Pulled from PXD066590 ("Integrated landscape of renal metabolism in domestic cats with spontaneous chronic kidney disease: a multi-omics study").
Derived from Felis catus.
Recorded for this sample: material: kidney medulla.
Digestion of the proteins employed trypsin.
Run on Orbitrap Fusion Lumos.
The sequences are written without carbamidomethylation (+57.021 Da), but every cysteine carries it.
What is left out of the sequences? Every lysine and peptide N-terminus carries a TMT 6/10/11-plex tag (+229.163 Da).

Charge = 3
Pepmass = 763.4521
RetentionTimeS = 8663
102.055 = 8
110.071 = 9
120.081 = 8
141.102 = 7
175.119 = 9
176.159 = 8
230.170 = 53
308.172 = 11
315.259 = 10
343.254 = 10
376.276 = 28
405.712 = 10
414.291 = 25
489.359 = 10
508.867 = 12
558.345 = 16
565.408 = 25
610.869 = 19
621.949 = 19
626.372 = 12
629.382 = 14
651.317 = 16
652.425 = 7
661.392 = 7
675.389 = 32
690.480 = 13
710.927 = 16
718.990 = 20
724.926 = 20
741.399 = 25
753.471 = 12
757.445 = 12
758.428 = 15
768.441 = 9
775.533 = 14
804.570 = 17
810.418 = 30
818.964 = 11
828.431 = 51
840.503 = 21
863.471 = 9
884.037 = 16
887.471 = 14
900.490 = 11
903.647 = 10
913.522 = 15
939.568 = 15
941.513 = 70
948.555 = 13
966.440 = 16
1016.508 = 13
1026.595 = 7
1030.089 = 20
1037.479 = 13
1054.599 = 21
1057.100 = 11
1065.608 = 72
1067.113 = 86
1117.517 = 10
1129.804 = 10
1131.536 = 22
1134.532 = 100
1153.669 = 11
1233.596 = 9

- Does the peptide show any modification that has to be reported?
  The answer is no.

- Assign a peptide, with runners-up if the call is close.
  YEEIVKEVSTYIK
ID confidence: 99%

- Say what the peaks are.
  Imm-E: 102.06
tag ion: 230.17
y1: 376.28
y2: 489.36
b6(2+): 610.87
b3: 651.32
y3: 652.43
b7(2+): 675.39
b8(2+): 724.93
y4: 753.47
p-H2O(3+): 757.45
b9(2+): 768.44
b10(2+): 818.96
y5: 840.50
b5: 863.47
y11(2+): 884.04
b11(2+): 900.49
y6: 939.57
y12(2+): 948.56

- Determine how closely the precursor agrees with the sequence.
  The error is +2.7 ppm relative to the theoretical m/z of 763.4501.

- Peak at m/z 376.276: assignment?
  The signal at m/z 376.276 is annotated y1: the last residue (K), charge 1+.

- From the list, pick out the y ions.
  y1, y2, y3, y4, y5, y6, y11 and y12.

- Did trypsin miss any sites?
  Missed cleavages: 1; C-terminal to K6.